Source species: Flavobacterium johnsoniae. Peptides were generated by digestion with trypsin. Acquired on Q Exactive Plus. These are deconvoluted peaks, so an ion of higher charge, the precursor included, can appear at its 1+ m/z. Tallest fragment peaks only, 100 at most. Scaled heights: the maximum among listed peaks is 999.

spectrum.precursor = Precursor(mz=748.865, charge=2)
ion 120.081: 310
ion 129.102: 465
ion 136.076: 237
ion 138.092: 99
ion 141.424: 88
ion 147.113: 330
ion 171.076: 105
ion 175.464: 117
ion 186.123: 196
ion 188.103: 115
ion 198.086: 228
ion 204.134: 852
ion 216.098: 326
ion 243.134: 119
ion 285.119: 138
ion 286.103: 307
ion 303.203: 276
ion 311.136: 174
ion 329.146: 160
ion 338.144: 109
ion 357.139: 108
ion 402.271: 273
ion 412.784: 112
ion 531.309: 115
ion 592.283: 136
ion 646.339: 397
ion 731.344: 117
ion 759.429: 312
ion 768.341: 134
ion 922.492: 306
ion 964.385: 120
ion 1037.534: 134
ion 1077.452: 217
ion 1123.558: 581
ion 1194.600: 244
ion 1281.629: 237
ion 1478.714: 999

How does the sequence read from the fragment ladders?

A precursor at m/z 748.865 with charge 2+ means a neutral mass of 1495.715 Da.

y-ion ladder, read starting at the C-terminus, from H2O plus a proton (19.018):
y1 147.113: +128.095 = K
y2 204.134: +57.021 = G
y3 303.203: +99.069 = V
y4 402.271: +99.068 = V
y5 531.309: +129.038 = E
y6 646.339: +115.030 = D
y7 759.429: +113.090 = L/I
y8 922.492: +163.063 = Y
y10 1123.558: +201.066 = a gap, perhaps N + S
y11 1194.600: +71.042 = A
y12 1281.629: +87.029 = S
The last y ion falls 215.09 short of MH+, which corresponds to a gap, perhaps N + T, or Q + S

Putting the steps together: [gap 215.09]SA[gap 201.066]YLDEVVGK. This is not a full sequence. L is written for L/I.

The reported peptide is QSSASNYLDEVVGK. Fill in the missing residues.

Gap 215.09 -> QS (215.091)
Gap 201.066 -> SN (201.075)
The peptide's calculated mass is 1495.715 Da.

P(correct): 0.99
Peaks accounted for:
* 147.113 = y1+
* 204.134 = y2+
* 303.203 = y3+
* 402.271 = y4+
* 531.309 = y5+
* 646.339 = y6+
* 759.429 = y7+
* 922.492 = y8+
* 1123.558 = y10+
* 1194.600 = y11+
* 1281.629 = y12+
* 216.098 = b2+
* 129.102 = y1-H2O+
* 186.123 = y2-H2O+
* 198.086 = b2-H2O+
* 285.119 = b3-H2O+
* 286.103 = b3-NH3+
* 357.139 = b4-NH3+
* 1077.452 = b10-H2O+
* 188.103 = a2+
* 136.076 = immonium Y